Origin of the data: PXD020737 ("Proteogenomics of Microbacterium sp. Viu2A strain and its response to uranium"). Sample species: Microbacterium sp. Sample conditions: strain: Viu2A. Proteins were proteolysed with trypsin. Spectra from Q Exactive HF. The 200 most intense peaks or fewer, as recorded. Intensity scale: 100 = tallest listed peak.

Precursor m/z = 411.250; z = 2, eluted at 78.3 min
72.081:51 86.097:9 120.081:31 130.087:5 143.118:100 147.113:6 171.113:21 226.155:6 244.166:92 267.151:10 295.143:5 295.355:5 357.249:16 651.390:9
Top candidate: AVFFLPK (confidence 99%)
Molecular formula: C43H64N8O8 | Theoretical neutral mass: 820.4847 Da | Intensity explained: 99% | Backbone bonds with an ion: 4 of 6 | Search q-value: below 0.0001 | Measured neutral mass: 820.485 Da
Explained peaks:
ion	m/z
V immonium	72.081
L/I immonium	86.097
F immonium	120.081
y1-NH3	130.087
a2	143.118
y1	147.113
b2	171.113
y2-H2O	226.155
y2	244.166
int FF-CO	267.151
int FF	295.143
y3	357.249
y5	651.390